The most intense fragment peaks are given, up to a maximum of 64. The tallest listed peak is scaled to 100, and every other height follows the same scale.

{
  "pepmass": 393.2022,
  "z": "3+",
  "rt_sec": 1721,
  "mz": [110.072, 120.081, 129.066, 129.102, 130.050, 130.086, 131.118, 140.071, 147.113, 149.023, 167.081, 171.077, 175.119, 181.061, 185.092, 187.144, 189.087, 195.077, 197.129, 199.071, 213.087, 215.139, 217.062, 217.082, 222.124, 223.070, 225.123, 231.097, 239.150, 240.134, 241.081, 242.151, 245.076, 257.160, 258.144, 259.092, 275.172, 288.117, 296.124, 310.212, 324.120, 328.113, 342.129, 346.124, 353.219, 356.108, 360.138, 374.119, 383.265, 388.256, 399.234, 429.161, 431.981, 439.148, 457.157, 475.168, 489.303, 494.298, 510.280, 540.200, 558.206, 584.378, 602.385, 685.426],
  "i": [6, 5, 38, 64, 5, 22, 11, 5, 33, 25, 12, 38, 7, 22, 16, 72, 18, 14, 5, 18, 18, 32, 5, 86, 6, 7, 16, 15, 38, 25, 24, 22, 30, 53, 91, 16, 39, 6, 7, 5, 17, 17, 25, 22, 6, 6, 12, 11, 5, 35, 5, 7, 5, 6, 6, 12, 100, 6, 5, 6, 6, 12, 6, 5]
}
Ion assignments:
  129.102 y_1-H2O
  130.086 y_1-NH3
  147.113 y_1
  187.144 int. TL-CO
  189.087 a_2
  197.129 int. TL-H2O
  199.071 b_2-H2O
  213.087 int. ET-H2O
  215.139 int. TL
  217.082 b_2
  231.097 int. ET
  241.081 int. EE-H2O
  242.151 int. LQ
  245.076 int. DE
  257.160 y_2-H2O
  258.144 y_2-NH3
  259.092 int. EE
  275.172 y_2
  328.113 b_3-H2O
  342.129 int. EET-H2O
  346.124 b_3
  356.108 int. DEE-H2O
  360.138 int. EET
  374.119 int. DEE
  388.256 y_3
  457.157 b_4-H2O
  475.168 b_4
  489.303 y_4
  558.206 b_5-H2O
  584.378 y_5-H2O
  602.385 y_5
  685.426 y_6-H2O
Candidate sequences: {"TDEETLTLQK": 0.99}
Chemical formula: C49H84N12O21
Matched intensity: 71%
Precursor neutral mass: 1176.585 Da
Stretches of unproven order: T1-D2

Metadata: Taxon: Homo sapiens. Proteins were proteolysed with trypsin. Fragmentation technique: HCD.